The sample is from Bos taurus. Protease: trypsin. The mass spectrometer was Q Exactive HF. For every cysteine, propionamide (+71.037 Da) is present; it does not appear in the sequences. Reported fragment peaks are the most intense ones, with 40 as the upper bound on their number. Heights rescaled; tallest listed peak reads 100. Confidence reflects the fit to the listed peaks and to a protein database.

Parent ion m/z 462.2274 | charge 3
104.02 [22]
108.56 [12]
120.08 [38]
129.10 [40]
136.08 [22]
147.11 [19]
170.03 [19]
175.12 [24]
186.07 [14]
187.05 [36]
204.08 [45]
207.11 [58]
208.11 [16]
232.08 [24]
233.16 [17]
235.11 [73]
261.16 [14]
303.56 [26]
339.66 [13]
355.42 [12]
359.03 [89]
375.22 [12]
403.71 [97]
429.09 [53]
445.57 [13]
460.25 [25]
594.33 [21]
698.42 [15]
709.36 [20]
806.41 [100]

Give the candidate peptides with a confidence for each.
GCSFLPDQYRK
Match confidence: firm

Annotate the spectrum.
{"y1 +K": 147.11, "y4 +QYR": 594.33, "y5 +D": 709.36, "y6 +P": 806.41, "y6(2+)": 403.71, "y7(2+) +L": 460.25, "b2 +GC": 232.08, "y1-18": 129.10, "a2": 204.08, "internal-SF-28": 207.11, "internal-FL-28": 233.16, "internal-SF": 235.11, "internal-FL": 261.16, "immonium F": 120.08, "immonium Y": 136.08}